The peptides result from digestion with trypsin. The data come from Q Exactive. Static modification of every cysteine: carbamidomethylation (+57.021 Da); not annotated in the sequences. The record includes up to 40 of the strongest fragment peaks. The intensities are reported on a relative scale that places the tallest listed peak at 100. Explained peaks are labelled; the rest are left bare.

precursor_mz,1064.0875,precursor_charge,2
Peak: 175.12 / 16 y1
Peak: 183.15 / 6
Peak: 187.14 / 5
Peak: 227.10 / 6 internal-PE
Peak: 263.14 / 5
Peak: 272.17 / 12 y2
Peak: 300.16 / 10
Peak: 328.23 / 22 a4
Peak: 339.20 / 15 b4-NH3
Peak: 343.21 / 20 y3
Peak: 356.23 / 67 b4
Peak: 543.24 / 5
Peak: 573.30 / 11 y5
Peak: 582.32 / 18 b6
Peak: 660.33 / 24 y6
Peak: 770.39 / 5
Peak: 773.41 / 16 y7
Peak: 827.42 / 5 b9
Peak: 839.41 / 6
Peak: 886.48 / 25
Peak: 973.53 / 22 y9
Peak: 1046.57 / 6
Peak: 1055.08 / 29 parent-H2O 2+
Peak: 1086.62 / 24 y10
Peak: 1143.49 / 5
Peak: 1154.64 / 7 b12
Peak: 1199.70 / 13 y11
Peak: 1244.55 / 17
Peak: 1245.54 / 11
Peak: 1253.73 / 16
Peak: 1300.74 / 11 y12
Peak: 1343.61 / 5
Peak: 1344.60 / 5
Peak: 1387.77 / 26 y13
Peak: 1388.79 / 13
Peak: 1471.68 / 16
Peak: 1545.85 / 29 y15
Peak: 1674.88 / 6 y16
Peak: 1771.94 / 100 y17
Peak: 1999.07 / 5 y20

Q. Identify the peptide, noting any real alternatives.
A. KGGLPEGTSTLLSLLSTEAPR
Confidence in the match: 0.99

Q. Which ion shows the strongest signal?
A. The peak at m/z 1771.94 is y17: the last 17 residues (PEGTSTLLSLLSTEAPR), charge 1+.

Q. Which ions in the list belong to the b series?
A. b4, b6, b9 and b12.

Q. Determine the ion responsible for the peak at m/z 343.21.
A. m/z 343.21 is due to y3, that is, the last 3 residues (APR), charge 1+.

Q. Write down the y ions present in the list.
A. y1, y2, y3, y5, y6, y7, y9, y10, y11, y12, y13, y15, y16, y17 and y20.